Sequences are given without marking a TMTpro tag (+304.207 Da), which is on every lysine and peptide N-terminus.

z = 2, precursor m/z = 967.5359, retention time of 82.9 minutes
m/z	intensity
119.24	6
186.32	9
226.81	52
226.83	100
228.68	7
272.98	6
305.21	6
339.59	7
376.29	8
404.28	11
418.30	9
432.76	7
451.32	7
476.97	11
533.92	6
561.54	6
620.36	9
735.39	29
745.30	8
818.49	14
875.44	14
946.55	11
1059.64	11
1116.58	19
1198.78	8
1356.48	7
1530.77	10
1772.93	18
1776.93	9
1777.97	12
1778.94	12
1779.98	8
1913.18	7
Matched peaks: intact tag 305.21, a1 376.29, b1 404.28, b5 818.49, y7 875.44, b6 946.55, b7 1059.64, y9 1116.58
Rank 1: VSVLDQIPNVNFER
Confidence: strong, 90%
Mods: only the fixed ones | Precursor error: -1.1 ppm | Share of listed intensity explained: 20% | Cleavages seen: 4 of 13 | Protein: Putative type 4 fimbrial biogenesis protein PilM (pilM, Q6MMP1) | Residues whose order the peaks leave open: S2-D5, P8-R14

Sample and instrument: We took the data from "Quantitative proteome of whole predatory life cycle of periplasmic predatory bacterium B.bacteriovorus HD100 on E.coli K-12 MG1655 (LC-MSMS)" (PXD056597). Sample species: Bdellovibrio bacteriovorus HD100. Conditions of this sample: strain: HD100 and K-12 MG1655; material: cell pellet; genotype: wild type; medium: Ca/HEPES buffer. The proteins were cleaved with trypsin. MS used: Orbitrap Fusion Lumos.